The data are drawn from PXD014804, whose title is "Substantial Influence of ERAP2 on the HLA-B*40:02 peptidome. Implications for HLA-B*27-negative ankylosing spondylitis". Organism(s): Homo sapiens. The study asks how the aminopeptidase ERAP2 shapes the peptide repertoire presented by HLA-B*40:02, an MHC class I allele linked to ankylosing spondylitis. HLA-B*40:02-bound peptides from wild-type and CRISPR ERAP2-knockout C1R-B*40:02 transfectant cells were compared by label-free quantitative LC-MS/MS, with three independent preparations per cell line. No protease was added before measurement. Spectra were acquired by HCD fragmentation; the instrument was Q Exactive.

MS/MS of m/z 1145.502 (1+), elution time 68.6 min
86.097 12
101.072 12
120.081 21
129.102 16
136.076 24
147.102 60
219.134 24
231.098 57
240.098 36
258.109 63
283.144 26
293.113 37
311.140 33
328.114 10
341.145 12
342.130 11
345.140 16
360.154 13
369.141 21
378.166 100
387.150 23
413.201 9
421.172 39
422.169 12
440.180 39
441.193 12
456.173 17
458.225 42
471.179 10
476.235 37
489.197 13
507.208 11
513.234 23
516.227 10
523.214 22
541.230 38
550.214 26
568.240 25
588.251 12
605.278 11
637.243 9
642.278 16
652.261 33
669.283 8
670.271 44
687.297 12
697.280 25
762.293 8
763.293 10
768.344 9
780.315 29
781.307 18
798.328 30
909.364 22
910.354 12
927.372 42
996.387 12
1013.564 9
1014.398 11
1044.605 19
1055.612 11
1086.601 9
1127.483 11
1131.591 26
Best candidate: TEFYEQESI
Certainty: 0.99
Mods: none; Formula: C51H72N10O20; Theoretical neutral mass: 1144.4924 Da; Explained intensity: 76%; Source protein: Transformation/transcription domain-associated protein (TRRAP, Q9Y4A5); Species: Homo sapiens; Order taken from the database: T1-E2
Fragment assignments:
86.097 → imm L/I
101.072 → imm Q
120.081 → imm F
136.076 → imm Y
219.134 → y2
231.098 → b2
240.098 → EQ-H2O internal
258.109 → EQ internal
283.144 → FY-CO internal
293.113 → YE internal
311.140 → FY internal
345.140 → QES internal
369.141 → EQE-H2O internal
378.166 → b3
387.150 → EQE internal
421.172 → YEQ internal
422.169 → EFY-H2O internal
440.180 → EFY internal
458.225 → y4-H2O
476.235 → y4
513.234 → a4
523.214 → b4-H2O
541.230 → b4
550.214 → YEQE internal
568.240 → FYEQ internal
588.251 → y5-NH3
605.278 → y5
642.278 → a5
652.261 → b5-H2O
670.271 → b5
768.344 → y6
780.315 → b6-H2O
781.307 → b6-NH3
798.328 → b6
909.364 → b7-H2O
910.354 → b7-NH3
927.372 → b7
996.387 → b8-H2O
1014.398 → b8
1127.483 → precursor-H2O